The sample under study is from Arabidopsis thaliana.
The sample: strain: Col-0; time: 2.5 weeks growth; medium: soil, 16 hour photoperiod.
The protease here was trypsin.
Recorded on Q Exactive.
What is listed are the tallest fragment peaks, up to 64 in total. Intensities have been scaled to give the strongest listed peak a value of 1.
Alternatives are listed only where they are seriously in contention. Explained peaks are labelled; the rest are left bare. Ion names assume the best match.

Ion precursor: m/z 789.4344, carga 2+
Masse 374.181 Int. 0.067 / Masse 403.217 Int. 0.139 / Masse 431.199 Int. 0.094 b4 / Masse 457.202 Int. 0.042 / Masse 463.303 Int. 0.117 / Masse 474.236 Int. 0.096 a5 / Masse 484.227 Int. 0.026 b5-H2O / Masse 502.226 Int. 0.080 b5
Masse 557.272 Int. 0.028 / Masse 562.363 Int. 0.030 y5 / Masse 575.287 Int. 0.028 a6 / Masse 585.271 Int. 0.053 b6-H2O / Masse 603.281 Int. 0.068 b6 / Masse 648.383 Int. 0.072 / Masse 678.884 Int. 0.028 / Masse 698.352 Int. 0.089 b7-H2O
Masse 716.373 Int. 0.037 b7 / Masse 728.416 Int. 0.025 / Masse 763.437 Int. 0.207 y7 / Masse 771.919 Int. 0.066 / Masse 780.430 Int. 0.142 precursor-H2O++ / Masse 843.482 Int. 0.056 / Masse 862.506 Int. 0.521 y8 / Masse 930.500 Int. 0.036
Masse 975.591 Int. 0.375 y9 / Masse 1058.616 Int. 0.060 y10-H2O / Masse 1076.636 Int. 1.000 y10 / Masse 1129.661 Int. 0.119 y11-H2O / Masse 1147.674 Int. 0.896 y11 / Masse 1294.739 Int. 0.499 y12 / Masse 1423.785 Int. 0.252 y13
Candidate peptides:
* GPEFATIVNSVTSKK (prob. 99%)
PTMs: none; Molecular formula: C70H116N18O23; From protein: Triosephosphate isomerase, chloroplastic (TIM, Q9SKP6); Protein positions: 298-312; Protein's organism: Arabidopsis thaliana; Neutral mass: 1576.854 Da